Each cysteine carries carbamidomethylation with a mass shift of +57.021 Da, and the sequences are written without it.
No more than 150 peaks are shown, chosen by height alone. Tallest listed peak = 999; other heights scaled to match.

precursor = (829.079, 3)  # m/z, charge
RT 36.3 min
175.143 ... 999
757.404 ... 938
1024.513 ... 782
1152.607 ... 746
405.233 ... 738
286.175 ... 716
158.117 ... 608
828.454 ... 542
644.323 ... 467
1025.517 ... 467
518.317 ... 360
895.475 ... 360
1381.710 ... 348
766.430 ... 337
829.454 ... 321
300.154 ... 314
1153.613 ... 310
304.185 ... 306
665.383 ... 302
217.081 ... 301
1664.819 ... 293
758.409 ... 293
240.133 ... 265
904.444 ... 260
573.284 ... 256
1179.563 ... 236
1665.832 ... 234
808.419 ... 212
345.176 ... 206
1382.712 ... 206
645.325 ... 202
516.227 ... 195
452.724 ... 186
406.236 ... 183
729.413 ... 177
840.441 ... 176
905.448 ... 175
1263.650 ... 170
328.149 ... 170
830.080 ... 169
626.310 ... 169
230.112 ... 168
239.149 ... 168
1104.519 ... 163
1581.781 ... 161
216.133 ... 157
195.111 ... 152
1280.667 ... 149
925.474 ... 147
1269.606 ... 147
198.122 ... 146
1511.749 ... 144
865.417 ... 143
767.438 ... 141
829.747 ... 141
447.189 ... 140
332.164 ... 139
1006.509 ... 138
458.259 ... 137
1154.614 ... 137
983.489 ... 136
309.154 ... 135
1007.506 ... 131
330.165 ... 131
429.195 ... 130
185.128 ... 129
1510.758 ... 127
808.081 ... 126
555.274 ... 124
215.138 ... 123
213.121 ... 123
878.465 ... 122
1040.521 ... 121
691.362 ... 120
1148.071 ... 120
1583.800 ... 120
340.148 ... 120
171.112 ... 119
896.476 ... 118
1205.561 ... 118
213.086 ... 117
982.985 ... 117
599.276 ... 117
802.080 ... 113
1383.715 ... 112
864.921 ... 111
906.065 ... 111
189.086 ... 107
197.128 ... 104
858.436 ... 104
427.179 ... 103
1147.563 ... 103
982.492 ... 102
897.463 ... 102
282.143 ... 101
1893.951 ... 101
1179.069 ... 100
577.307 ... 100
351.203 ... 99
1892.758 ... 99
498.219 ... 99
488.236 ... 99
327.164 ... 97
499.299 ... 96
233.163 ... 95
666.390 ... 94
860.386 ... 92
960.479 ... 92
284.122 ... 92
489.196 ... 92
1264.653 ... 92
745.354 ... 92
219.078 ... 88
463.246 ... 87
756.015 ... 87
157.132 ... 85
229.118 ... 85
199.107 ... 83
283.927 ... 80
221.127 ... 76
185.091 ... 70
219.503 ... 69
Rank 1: unidentified
Measured neutral mass: 2484.215 Da

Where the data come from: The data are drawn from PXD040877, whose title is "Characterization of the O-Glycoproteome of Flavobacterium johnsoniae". Source organism: Flavobacterium johnsoniae UW101. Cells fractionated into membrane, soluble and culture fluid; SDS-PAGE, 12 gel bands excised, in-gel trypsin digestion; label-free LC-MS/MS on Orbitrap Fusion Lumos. Conditions of this sample: strain: UW101; material: soluble fraction; extract: SDS-PAGE gel bands, trypsin digest. Protease used: trypsin. The mass spectrometer was Orbitrap Fusion Lumos.